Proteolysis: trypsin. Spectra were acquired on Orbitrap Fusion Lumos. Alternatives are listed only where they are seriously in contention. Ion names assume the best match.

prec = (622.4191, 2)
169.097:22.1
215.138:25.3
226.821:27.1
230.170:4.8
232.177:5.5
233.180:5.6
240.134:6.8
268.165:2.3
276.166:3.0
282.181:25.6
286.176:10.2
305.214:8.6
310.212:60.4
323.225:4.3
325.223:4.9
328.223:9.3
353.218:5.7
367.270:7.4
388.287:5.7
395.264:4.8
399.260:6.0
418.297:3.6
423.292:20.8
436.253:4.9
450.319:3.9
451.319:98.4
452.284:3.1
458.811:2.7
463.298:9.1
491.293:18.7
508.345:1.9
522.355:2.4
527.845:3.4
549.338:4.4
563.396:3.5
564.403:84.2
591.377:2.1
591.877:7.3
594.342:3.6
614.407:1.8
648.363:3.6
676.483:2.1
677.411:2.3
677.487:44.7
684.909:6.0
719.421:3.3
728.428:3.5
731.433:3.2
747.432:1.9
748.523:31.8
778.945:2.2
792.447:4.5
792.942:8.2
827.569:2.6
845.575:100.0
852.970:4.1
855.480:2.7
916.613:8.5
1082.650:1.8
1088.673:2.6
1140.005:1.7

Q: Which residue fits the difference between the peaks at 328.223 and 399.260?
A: Gap 71.037: alanine (A), residue mass 71.037.

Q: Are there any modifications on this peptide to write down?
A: Yes. Modification entry: a TMTpro tag on K9.

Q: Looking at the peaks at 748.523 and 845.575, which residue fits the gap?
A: The observed gap, 97.052, agrees with the residue mass of proline (P), 97.053.

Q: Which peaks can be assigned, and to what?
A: [(451.319, "y1 +K(+304.21)"), (564.403, "y2 +L"), (677.487, "y3 +L"), (748.523, "y4 +A"), (845.575, "y5 +P"), (423.292, "y5++"), (916.613, "y6 +A"), (458.811, "y6++"), (215.138, "b2 +LT"), (328.223, "b3 +I"), (399.260, "b4 +A"), (310.212, "b3-H2O"), (549.338, "b6-H2O"), (169.097, "internal AP"), (240.134, "internal APA"), (268.165, "internal TIA-H2O"), (282.181, "internal IAP"), (286.176, "internal TIA"), (353.218, "internal IAPA"), (395.264, "internal PALL"), (305.214, "tag ion")]

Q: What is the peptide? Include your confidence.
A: LTIAPALLK(+304.21), 99%

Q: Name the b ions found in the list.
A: b2, b3 and b4.

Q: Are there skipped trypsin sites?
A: None.

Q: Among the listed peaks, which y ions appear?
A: y1, y2, y3, y4, y5 and y6.